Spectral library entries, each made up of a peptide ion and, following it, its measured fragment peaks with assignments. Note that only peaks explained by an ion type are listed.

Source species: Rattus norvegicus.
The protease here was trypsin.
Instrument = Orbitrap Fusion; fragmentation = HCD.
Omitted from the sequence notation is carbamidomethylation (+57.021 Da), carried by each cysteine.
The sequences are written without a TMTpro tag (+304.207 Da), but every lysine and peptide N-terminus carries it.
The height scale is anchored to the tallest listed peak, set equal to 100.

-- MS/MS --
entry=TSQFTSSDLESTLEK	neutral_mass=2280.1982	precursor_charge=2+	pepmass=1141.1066
idx,m/z,Relative intensity,assignment
1,243.134,4,LE internal
2,305.214,41,cleaved tag
3,378.267,4,a1
4,406.262,54,b1
5,451.320,100,y1
6,465.299,6,a2
7,475.283,9,b2-H2O
8,493.294,23,b2
9,562.352,7,y2-H2O
10,580.362,45,y2
11,593.357,16,a3
12,603.342,11,b3-H2O
13,621.352,45,b3
14,693.446,29,y3
15,740.426,17,a4
16,768.420,33,b4
17,794.494,14,y4
18,869.468,28,b5
19,881.525,30,y5
20,956.500,11,b6
21,1010.565,13,y6
22,1025.526,4,b7-H2O
23,1043.534,4,b7
24,1123.651,15,y7
25,1132.603,12,parent-NH3 2+
26,1158.558,25,b8
27,1159.560,34,b8 isotope
28,1238.680,4,y8
29,1239.683,5,y8 isotope
30,1271.644,6,b9
31,1272.648,8,b9 isotope
32,1400.686,8,b10
33,1412.739,5,y10
34,1413.745,9,y10 isotope
Conf.: 99%

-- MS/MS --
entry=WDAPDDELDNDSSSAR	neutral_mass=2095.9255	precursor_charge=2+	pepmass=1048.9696
idx,m/z,Relative intensity,assignment
1,158.092,6,y1-NH3
2,175.119,26,y1
3,229.129,4,y2-NH3
4,230.077,3,DN internal
5,246.156,7,y2
6,305.214,20,cleaved tag
7,316.161,6,y3-NH3
8,328.114,7,PDD internal
9,333.188,6,y3
10,403.193,3,y4-NH3
11,420.220,6,y4
12,457.156,7,PDDE internal
13,463.299,22,a1
14,489.241,7,y5-H2O
15,490.226,3,y5-NH3
16,491.293,25,b1
17,507.252,100,y5
18,570.240,4,PDDEL internal
19,605.252,3,y6-NH3
20,606.320,87,b2
21,622.279,9,y6
22,649.363,7,a3
23,677.357,34,b3
24,685.267,4,PDDELD internal
25,718.311,4,y7-H2O
26,719.295,9,y7-NH3
27,736.322,74,y7
28,834.322,2,y8-NH3
29,851.348,8,y8
30,889.437,9,b5
31,964.432,13,y9
32,1004.463,12,b6
33,1039.964,5,parent-H2O 2+
34,1075.463,5,y10-H2O
35,1093.475,36,y10
36,1133.506,8,b7
37,1190.493,3,y11-H2O
38,1208.502,26,y11
39,1246.592,3,b8
40,1306.505,4,y12-NH3
41,1323.529,4,y12
42,1361.619,4,b9
43,1420.581,22,y13
44,1473.610,3,y14-H2O
45,1491.618,32,y14
46,1590.682,2,b11
47,1606.643,6,y15
Conf.: 99%

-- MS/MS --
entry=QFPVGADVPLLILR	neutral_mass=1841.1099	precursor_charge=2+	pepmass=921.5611
idx,m/z,Relative intensity,assignment
1,169.134,3,PV-CO internal
2,175.119,21,y1
3,183.149,5,PL-CO internal
4,197.128,4,PV internal
5,211.144,7,PL internal
6,271.176,4,y2-NH3
7,288.203,7,y2
8,305.214,16,cleaved tag
9,324.228,14,PLL internal
10,384.260,3,y3-NH3
11,401.287,5,y3
12,405.278,19,a1
13,433.273,83,b1
14,437.312,6,PLLI internal
15,440.214,12,PVGAD internal
16,514.371,4,y4
17,539.282,4,PVGADV internal
18,550.396,4,PLLIL internal
19,552.346,23,a2
20,580.341,43,b2
21,677.395,3,b3
22,707.480,4,y6-NH3
23,724.508,19,y6
24,748.467,4,a4
25,776.462,8,b4
26,806.547,3,y7-NH3
27,823.576,100,y7
28,833.483,3,b5
29,913.049,4,parent-NH3 2+
30,938.603,5,y8
31,1009.640,3,y9
32,1019.547,19,b7
33,1066.662,20,y10
34,1118.615,12,b8
35,1165.731,6,y11
36,1262.782,55,y12
37,1409.850,19,y13
Conf.: 99%